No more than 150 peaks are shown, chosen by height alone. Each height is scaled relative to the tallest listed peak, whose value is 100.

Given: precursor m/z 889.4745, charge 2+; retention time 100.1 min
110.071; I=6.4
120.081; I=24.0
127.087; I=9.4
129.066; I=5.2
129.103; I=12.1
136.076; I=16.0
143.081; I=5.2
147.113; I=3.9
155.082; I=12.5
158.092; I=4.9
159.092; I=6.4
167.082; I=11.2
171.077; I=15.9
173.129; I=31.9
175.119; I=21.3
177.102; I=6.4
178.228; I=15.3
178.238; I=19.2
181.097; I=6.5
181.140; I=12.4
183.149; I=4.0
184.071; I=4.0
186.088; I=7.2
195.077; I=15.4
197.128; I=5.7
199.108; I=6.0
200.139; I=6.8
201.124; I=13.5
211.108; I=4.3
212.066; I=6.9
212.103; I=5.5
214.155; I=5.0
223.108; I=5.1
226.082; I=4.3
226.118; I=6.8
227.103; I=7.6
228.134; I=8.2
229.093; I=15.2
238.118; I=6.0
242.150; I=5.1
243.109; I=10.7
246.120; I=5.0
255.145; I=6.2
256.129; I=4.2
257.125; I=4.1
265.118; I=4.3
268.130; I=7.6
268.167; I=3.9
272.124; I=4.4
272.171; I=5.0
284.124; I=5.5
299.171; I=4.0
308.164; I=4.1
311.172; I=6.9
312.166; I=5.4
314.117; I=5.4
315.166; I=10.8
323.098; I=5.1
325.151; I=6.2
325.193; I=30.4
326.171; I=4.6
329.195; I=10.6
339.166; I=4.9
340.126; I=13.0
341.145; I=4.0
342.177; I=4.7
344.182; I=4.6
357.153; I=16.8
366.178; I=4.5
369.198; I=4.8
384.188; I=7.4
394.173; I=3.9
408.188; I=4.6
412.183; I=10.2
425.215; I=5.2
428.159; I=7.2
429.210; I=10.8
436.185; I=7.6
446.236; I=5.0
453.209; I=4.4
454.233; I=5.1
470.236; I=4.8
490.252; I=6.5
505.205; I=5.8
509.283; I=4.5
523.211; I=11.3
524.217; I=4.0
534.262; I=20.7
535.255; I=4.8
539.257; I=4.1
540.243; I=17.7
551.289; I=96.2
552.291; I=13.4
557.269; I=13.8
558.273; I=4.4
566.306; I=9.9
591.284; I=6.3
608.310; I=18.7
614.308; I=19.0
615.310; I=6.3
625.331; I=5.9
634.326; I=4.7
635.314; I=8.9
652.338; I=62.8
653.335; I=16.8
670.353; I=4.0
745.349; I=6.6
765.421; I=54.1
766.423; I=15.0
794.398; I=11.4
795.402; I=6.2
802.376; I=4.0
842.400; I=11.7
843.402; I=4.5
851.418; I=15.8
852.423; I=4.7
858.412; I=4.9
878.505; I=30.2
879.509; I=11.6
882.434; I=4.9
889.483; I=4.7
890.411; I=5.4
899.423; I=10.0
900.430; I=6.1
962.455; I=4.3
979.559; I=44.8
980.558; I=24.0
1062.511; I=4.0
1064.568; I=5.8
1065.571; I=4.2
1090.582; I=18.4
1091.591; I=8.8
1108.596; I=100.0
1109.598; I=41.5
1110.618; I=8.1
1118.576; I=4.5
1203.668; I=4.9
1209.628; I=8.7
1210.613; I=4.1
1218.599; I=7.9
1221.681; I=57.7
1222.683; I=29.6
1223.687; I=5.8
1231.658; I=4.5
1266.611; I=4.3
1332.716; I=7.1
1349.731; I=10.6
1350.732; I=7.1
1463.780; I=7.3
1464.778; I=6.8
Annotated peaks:
- 181.140: y1+
- 325.193: y3+
- 454.233: y4+
- 551.289: y5+
- 652.338: y6+
- 765.421: y7+
- 878.505: y8+
- 979.559: y9+
- 1108.596: y10+
- 1221.681: y11+
- 1349.731: y12+
- 1463.780: y13+
- 201.124: b2+
- 315.166: b3+
- 429.210: b4+
- 557.269: b5+
- 670.353: b6+
- 308.164: y3-NH3+
- 534.262: y5-NH3+
- 634.326: y6-H2O+
- 635.314: y6-NH3+
- 1090.582: y10-H2O+
- 1203.668: y11-H2O+
- 1332.716: y12-NH3+
- 412.183: b4-NH3+
- 539.257: b5-H2O+
- 540.243: b5-NH3+
- 882.434: b8-H2O+
- 173.129: a2+
- 181.097: TP-H2O internal
- 199.108: TP internal
- 200.139: LN-CO internal
- 214.155: QI-CO internal
- 227.103: PE internal
- 228.134: LN internal
- 229.093: NN internal
- 242.150: QI internal
- 243.109: NQ internal
- 284.124: PEG internal
- 326.171: IET-H2O internal
- 342.177: LNN internal
- 344.182: IET internal
- 357.153: NNQ internal
- 470.236: LNNQ internal
- 552.291: y5+ 13C
- 558.273: b5+ 13C
- 653.335: y6+ 13C
- 766.423: y7+ 13C
- 879.509: y8+ 13C
- 980.558: y9+ 13C
- 1091.591: y10-H2O+ 13C
- 1109.598: y10+ 13C
- 1222.683: y11+ 13C
- 1223.687: y11+ 13C2
- 1350.732: y12+ 13C
- 1464.778: y13+ 13C
Likeliest peptide: SLNNQIETLLTPEGSR(+6)
How sure: confident, 99%
Competing matches: none close
PTMs: a heavy SILAC label on R16; Monoisotopic mass: 1776.9313 Da; Mass error: +1.8 ppm; Cleavages seen: 13 of 15; Source protein: Collagen alpha-2(I) chain (COL1A2, P08123); Protein positions: 1141-1156; Precursor neutral mass: 1776.934 Da

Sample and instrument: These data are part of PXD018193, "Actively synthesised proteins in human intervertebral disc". Species: Homo sapiens. Recorded for this sample: material: nucleus pulposus; clinical group: adolescent idiopathic scoliosis (young, non-degenerated); treatment: ex vivo explant culture with heavy arginine and lysine in hypoxia (1% oxygen); time: 7 days; medium: arginine- and lysine-free alpha-MEM with 10% dialysed FBS, Arg6 and Lys4. The peptides result from digestion with trypsin. The instrument in this experiment was Orbitrap Fusion Lumos; ions were fragmented by HCD.